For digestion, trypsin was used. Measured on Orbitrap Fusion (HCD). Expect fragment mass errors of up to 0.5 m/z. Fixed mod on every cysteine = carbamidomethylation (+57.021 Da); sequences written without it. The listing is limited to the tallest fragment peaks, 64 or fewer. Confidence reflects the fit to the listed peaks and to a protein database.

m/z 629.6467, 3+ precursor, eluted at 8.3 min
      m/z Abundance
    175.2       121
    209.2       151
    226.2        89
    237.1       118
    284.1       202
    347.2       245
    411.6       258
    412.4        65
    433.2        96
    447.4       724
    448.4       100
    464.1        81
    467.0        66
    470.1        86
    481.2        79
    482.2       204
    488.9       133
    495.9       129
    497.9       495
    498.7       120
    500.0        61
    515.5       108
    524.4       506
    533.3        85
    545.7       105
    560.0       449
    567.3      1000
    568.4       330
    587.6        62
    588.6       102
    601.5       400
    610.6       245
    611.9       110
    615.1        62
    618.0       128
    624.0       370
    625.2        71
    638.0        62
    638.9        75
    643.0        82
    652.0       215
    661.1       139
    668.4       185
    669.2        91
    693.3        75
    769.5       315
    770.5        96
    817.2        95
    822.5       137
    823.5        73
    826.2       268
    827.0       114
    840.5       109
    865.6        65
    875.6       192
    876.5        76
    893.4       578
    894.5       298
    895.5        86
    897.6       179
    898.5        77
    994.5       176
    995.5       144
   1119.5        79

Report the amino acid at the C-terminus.
It is arginine (R).

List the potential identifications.
- HVQRGDEAPGATTPASHR (confident)

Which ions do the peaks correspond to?
175.2 is y1, 209.2 is a2, 237.1 is b2, 347.2 is b3-H2O or b6++, 447.4 is b8++, 488.9 is y10-H2O++, 495.9 is b9++, 497.9 is y10++, 515.5 is b10-H2O++, 524.4 is b10++, 533.3 is y11++, 560.0 is b11++, 567.3 is y5, 568.4 is y5 isotope, 601.5 is b12-H2O++, 610.6 is b12++, 624.0 is p-H2O+++, 652.0 is b13-H2O++, 661.1 is b13++, 668.4 is y6, 669.2 is y6 isotope, 693.3 is b6, 769.5 is y7, 770.5 is y7 isotope, 822.5 is b7 or y8-H2O, 826.2 is y16++, 840.5 is y8, 875.6 is y17++, 893.4 is b8, 894.5 is b8 isotope, 897.6 is y9, 898.5 is y9 isotope, 994.5 is y10

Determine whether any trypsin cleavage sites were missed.
n = 1; after R4.